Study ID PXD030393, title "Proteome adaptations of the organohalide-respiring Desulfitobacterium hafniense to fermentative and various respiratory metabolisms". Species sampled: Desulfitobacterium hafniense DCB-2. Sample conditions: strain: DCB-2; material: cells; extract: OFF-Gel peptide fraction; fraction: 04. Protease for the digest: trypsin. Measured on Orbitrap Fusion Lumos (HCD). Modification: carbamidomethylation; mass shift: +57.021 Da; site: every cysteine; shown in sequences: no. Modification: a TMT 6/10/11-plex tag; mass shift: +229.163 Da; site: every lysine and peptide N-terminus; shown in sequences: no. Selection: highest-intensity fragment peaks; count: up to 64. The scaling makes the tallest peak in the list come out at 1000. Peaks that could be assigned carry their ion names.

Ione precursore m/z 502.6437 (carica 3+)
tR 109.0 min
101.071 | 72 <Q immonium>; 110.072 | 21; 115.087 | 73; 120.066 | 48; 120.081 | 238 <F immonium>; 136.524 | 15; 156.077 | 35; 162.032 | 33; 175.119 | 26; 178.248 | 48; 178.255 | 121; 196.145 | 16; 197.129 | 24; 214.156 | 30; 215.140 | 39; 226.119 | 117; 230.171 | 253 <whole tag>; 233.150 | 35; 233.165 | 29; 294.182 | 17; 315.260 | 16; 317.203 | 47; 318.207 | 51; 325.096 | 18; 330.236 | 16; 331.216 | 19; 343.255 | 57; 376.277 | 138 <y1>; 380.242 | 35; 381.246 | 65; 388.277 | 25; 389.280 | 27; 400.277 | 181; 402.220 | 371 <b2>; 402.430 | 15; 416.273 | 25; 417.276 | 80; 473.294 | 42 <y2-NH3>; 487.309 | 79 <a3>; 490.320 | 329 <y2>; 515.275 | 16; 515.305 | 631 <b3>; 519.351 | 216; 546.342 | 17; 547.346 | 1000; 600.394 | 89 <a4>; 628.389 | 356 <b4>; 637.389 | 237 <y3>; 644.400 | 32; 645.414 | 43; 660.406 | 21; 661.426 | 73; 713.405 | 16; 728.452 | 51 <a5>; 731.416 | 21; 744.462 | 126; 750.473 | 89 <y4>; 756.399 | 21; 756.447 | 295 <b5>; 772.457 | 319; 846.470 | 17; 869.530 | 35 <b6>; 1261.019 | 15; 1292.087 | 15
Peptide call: GDLIQLFNK
Est. probability: 99%
PTMs: only the fixed ones | Formula: C64[13C]8H118N14[15N]2O18 | Calculated monoisotopic mass: 1504.9019 Da | Explained intensity: 49% | Backbone bonds with an ion: 7 of 8 | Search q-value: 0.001 | Protein match: DNA mismatch repair protein MutS (mutS, B8FWE9)